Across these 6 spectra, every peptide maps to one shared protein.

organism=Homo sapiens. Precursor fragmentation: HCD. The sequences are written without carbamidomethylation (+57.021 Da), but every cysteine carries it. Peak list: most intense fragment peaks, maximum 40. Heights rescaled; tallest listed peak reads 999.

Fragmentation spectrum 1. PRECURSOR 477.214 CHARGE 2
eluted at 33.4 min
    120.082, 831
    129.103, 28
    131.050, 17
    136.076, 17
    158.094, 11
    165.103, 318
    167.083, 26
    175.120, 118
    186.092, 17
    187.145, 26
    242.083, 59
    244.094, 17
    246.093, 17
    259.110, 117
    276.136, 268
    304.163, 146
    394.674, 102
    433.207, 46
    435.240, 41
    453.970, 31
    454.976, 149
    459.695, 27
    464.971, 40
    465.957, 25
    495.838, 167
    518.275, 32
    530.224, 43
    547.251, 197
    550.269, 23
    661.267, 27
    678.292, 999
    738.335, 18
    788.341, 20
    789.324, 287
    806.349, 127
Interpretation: FQMNEER 0.99
Interpreted peaks: 120.082 immonium F, 158.094 y_1-17, 175.120 y_1, 244.094 int. NE, 246.093 int. MN, 259.110 b_2-17, 276.136 b_2, 304.163 y_2, 394.674 y_6-18^2, 433.207 y_3, 530.224 y_4-17, 547.251 y_4, 661.267 y_5-17, 678.292 y_5, 788.341 y_6-18, 789.324 y_6-17, 806.349 y_6

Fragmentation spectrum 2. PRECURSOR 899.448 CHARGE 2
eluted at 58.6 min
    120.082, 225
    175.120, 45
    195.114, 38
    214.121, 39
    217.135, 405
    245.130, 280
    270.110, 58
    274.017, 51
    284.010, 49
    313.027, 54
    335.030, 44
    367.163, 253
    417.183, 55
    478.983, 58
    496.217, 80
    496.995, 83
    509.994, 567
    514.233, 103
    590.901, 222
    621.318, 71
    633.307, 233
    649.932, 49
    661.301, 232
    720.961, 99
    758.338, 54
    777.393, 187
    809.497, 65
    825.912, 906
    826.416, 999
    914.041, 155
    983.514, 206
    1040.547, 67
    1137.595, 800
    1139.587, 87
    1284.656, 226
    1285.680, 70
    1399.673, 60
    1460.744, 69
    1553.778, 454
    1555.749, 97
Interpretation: FPPGDFPGPPPAPFAMR 0.99
Interpreted peaks: 120.082 immonium F, 175.120 y_1, 195.114 int. PP, 217.135 a_2, 245.130 b_2, 270.110 int. PGD, 367.163 int. PPGD, 496.217 b_5-18, 514.233 b_5, 621.318 y_5, 633.307 a_6, 661.301 b_6, 758.338 b_7, 777.393 y_15^2, 825.912 y_16^2, 826.416 y_16^2 iso1, 983.514 y_9, 1040.547 y_10, 1137.595 y_11, 1284.656 y_12, 1399.673 y_13, 1553.778 y_15

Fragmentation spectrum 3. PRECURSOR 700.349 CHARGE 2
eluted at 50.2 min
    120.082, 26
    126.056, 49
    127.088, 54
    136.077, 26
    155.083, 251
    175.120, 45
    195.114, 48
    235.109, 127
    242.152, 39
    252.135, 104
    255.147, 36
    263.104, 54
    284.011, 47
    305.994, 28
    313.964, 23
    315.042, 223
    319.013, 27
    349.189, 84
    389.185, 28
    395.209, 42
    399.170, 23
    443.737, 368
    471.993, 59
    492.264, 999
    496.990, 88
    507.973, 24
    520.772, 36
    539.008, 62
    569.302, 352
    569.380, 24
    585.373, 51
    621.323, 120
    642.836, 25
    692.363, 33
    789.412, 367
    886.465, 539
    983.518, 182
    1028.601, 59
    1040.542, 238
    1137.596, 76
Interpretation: DFPGPPPAPFAMR 0.99
Interpreted peaks: 120.082 immonium F, 127.088 int. PG-28, 155.083 int. PG, 175.120 y_1, 195.114 int. PP, 235.109 a_2, 252.135 int. PGP, 263.104 b_2, 349.189 int. PGPP, 395.209 y_7^2, 399.170 b_4-18, 443.737 y_8^2, 492.264 y_9^2, 520.772 y_10^2, 569.302 y_11^2, 621.323 y_5, 642.836 y_12^2, 692.363 y_6, 789.412 y_7, 886.465 y_8, 983.518 y_9, 1040.542 y_10, 1137.596 y_11

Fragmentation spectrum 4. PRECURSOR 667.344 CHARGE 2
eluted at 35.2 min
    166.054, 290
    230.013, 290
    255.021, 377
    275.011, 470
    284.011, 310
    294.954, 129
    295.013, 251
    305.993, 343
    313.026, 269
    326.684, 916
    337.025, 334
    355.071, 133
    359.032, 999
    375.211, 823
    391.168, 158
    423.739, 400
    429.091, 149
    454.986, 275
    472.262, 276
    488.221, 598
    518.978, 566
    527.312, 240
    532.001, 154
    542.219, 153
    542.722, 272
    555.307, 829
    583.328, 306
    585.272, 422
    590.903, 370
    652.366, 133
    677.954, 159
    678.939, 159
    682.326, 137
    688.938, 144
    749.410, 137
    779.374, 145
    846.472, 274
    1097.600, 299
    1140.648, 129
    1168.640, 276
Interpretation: RGPPFPPPPPGAM[Oxidation] 0.99
Interpreted peaks: 166.054 y_1, 326.684 b_6^2, 375.211 b_7^2, 391.168 y_4, 423.739 b_8^2, 472.262 b_9^2, 488.221 y_5, 527.312 a_5, 555.307 b_5, 585.272 y_6, 652.366 b_6, 682.326 y_7, 749.410 b_7, 779.374 y_8, 846.472 b_8, 1097.600 b_11, 1168.640 b_12

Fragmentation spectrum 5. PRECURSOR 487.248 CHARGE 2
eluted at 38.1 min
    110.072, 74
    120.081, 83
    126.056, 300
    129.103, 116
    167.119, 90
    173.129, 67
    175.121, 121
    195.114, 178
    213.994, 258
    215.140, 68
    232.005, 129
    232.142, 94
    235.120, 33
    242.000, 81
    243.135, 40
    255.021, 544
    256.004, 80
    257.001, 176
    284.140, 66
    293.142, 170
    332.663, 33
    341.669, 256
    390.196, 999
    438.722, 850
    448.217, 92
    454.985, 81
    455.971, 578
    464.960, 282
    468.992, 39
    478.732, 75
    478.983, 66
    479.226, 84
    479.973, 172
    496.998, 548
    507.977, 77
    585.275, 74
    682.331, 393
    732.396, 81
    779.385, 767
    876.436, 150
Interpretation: PPPPHSEGR 0.99
Interpreted peaks: 110.072 immonium H, 167.119 a_2, 175.121 y_1, 195.114 b_2, 232.142 y_2, 235.120 int. PH, 284.140 y_5-18^2, 293.142 y_5^2, 332.663 y_6-18^2, 341.669 y_6^2, 390.196 y_7^2, 438.722 y_8^2, 448.217 y_4, 478.732 p-17^2, 585.275 y_5, 682.331 y_6, 779.385 y_7, 876.436 y_8

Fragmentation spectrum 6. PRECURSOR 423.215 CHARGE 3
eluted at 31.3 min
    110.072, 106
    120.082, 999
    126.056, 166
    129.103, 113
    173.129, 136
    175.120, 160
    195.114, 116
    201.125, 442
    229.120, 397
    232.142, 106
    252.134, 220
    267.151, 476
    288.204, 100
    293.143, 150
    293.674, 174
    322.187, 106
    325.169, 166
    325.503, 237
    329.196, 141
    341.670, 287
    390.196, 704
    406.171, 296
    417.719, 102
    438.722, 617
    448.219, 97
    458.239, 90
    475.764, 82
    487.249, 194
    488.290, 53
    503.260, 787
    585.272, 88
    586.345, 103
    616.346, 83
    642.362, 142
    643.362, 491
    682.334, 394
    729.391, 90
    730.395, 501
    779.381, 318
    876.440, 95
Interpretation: FFPPPPHSEGR 0.99
Interpreted peaks: 110.072 immonium H, 120.082 immonium F, 175.120 y_1, 195.114 int. PP, 232.142 y_2, 267.151 a_2, 293.143 y_5^2, 325.169 y_9^3, 341.670 y_6^2, 390.196 y_7^2, 438.722 y_8^2, 448.219 y_4, 487.249 y_9^2, 585.272 y_5, 682.334 y_6, 779.381 y_7, 876.440 y_8

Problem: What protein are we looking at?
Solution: Melanoma inhibitory activity protein 2 (MIA2, Q96PC5).

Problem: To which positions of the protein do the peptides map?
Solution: FQMNEER (805-811), RGPPFPPPPPGAM (1323-1335), FPPGDFPGPPPAPFAMR (1343-1359), DFPGPPPAPFAMR (1347-1359), FFPPPPHSEGR (1377-1387), PPPPHSEGR (1379-1387).

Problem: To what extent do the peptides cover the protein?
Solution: Residues covered: 48; residues in the protein: 1412; coverage: 3%.